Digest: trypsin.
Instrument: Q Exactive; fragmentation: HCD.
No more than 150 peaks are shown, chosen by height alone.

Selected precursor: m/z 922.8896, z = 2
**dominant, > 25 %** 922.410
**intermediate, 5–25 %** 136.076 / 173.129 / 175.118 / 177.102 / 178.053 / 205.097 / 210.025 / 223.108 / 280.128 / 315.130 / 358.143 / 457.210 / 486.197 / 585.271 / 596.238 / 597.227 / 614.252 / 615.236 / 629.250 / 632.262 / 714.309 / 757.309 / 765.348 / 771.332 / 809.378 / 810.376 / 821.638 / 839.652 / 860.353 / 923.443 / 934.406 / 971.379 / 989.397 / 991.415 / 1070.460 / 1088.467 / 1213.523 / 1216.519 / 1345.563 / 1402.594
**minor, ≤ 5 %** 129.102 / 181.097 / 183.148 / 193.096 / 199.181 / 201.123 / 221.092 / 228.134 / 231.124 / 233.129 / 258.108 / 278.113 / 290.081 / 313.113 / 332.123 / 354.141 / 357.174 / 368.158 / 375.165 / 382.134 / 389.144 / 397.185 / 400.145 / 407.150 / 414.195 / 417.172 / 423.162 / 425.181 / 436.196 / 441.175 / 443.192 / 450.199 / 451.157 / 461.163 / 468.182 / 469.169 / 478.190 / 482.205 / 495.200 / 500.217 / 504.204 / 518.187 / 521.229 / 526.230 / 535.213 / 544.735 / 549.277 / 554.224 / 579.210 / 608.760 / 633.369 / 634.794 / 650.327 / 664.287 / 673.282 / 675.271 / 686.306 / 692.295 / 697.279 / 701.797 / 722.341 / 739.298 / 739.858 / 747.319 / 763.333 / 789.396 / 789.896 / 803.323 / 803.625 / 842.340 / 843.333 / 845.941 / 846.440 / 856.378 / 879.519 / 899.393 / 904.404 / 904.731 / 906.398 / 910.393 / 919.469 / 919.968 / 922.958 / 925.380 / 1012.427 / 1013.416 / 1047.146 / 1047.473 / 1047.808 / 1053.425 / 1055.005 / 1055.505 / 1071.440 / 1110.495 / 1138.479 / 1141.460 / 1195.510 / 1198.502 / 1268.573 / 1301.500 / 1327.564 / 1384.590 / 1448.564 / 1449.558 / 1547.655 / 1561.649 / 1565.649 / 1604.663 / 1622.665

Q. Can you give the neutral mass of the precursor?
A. 1843.765 Da = 2 × (m/z − 1.00728).

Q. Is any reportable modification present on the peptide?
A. No, there is none to report.

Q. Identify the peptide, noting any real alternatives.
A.
#1 QGSGSSQPMEVQEGYGFG | 99%

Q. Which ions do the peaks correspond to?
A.
223.108 y2
280.128 y3
443.192 y4
500.217 y5
629.250 y6
757.309 y7
856.378 y8
1213.523 y11
417.172 b5
504.204 b6
632.262 b7
860.353 b9
989.397 b10
1088.467 b11
1216.519 b12
1345.563 b13
1402.594 b14
1565.649 b15
1622.665 b16
205.097 y2-H2O
425.181 y4-H2O
739.298 y7-H2O
1195.510 y11-H2O
313.113 b4-NH3
400.145 b5-NH3
486.197 b6-H2O
614.252 b7-H2O
615.236 b7-NH3
842.340 b9-H2O
843.333 b9-NH3
971.379 b10-H2O
1070.460 b11-H2O
1071.440 b11-NH3
1198.502 b12-H2O
1327.564 b13-H2O
1384.590 b14-H2O
1547.655 b15-H2O
1604.663 b16-H2O
193.096 int GY-CO
221.092 int GY
228.134 int VQ
258.108 int QE
278.113 int GYG
315.130 int QEG
357.174 int EVQ
358.143 int PME
368.158 int YGF
414.195 int VQEG
457.210 int PMEV
478.190 int QEGY
585.271 int PMEVQ
714.309 int PMEVQE
136.076 imm Y

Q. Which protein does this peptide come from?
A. Transcription intermediary factor 1-beta (TRIM28, Q13263), residues 435 to 452.

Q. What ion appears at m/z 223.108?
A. m/z 223.108 represents y2, namely the last 2 residues (FG), charge 1+.

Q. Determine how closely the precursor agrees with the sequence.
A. The calculated m/z comes out at 922.8914, for an error of -2.0 ppm.

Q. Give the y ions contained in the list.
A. y2, y3, y4, y5, y6, y7, y8 and y11.